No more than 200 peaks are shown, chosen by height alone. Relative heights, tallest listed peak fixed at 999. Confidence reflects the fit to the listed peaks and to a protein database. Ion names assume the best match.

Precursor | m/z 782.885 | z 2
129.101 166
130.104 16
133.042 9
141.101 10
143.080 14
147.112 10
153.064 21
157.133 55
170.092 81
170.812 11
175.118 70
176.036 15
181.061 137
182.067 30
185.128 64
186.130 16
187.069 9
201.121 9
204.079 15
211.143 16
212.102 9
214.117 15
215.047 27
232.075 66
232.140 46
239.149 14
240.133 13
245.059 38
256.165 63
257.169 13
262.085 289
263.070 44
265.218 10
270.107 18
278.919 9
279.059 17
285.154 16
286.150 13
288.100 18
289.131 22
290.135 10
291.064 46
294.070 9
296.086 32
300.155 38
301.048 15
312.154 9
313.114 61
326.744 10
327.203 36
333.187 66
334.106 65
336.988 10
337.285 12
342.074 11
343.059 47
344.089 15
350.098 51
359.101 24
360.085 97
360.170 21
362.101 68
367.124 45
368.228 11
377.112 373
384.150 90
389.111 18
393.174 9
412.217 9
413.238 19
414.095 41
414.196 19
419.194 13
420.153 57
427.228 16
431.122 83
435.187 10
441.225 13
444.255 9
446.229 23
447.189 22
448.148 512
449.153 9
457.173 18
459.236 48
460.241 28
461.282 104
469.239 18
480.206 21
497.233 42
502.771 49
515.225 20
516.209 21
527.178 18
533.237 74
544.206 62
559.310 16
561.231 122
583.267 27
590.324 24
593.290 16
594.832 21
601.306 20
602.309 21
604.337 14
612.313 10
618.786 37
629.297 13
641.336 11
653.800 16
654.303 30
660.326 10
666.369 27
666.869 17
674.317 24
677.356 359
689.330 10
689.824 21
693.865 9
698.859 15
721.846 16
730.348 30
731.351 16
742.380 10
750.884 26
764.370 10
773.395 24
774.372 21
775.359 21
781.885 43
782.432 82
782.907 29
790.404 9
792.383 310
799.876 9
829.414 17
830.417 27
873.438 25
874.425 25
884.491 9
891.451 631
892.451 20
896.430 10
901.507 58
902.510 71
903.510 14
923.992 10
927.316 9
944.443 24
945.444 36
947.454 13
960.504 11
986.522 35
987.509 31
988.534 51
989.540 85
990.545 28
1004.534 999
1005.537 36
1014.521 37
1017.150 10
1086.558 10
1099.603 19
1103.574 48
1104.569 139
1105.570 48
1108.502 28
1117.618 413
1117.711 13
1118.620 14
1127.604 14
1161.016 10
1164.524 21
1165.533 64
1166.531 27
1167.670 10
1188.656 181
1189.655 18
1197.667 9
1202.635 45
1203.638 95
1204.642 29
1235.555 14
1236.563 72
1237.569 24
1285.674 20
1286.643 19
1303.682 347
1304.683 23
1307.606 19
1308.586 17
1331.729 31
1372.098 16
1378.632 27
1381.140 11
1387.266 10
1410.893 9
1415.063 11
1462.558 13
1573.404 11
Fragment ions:
175.118	y1 +R
232.140	y2 +G
333.187	y3 +T
461.282	y4 +K
590.324	y5 +E
677.356	y6 +S
792.383	y7 +D
891.451	y8 +V
446.229	y8++
1004.534	y9 +I
502.771	y9++
1117.618	y10 +I
559.310	y10++
1188.656	y11 +A
594.832	y11++
1303.682	y12 +D
262.085	b2 +NM(ox)
377.112	b3 +D
448.148	b4 +A
561.231	b5 +I
674.317	b6 +I
444.255	y4-NH3
660.326	y6-NH3
775.359	y7-NH3
873.438	y8-H2O
874.425	y8-NH3
986.522	y9-H2O
987.509	y9-NH3
1099.603	y10-H2O
1285.674	y12-H2O
245.059	b2-NH3
313.114	b3-CH4SO
359.101	b3-H2O
360.085	b3-NH3
384.150	b4-CH4SO
431.122	b4-NH3
497.233	b5-CH4SO
544.206	b5-NH3
420.153	a4
533.237	a5
750.884	prec-CH4SO++
774.372	prec-NH3++
157.133	int(AI-CO)
185.128	int(AI)
187.069	int(DA)
263.070	int(M(ox)D)
300.155	int(DAI)
334.106	int(M(ox)DA)
413.238	int(DAII)
447.189	int(M(ox)DAI)
186.130	int(AI) isotope
449.153	b4 isotope
892.451	y8 isotope
1005.537	y9 isotope
1118.620	y10 isotope
1189.655	y11 isotope
1304.683	y12 isotope
Rank 1: NM(ox)DAIIVDSEKTGR - almost certain
Mods: oxidation on M2
Theoretical neutral mass: 1563.7563 Da
Explained intensity: 63%
Cleavages seen: 12 of 13
Source protein: Structural maintenance of chromosomes protein 1A (SMC1A, Q14683)
Position in protein: 541-554
Protein's organism: Homo sapiens
Residues whose order the peaks leave open: N1-M2

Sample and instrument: Sample: Homo sapiens. Sample details: clinical group: histologically normal; time: fetal; material: testis; extract: basic reversed-phase peptide fractionation; method: basic reversed-phase fractionation, LTQ Orbitrap Elite; fraction: 26. Proteins were subjected to digestion with trypsin. Fragmentation | HCD.